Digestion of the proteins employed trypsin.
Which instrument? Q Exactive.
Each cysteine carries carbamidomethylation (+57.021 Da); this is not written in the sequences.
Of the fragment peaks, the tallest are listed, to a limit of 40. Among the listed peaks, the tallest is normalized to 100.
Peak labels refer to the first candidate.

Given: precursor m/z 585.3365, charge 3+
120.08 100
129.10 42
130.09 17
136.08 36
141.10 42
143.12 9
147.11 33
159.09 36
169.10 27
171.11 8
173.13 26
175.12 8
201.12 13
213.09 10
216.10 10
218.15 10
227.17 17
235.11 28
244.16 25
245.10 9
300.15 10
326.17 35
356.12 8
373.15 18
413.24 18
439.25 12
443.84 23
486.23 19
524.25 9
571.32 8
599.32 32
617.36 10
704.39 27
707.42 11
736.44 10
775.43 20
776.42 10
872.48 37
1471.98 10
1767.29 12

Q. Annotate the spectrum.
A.
147.11 → y1
218.15 → y2
617.36 → y6
704.39 → y7
775.43 → y8
872.48 → y9
373.15 → b3
486.23 → b4
599.32 → b5
129.10 → y1-H2O
130.09 → y1-NH3
201.12 → y2-NH3
571.32 → a5
300.15 → internal-ADL
413.24 → internal-ADLI
159.09 → immonium W

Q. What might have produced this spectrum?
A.
1. WADLILVAPASANTIAK (confidence 0.99)

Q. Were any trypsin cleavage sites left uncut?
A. There are none.

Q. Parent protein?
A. Coenzyme A biosynthesis bifunctional protein CoaBC (coaBC, A0A0B7GVH2, Treponema phagedenis), residues 80 to 96.

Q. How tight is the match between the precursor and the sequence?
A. Theoretical m/z = 585.3331, thus error = +5.8 ppm.

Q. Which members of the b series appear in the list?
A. b3, b4 and b5.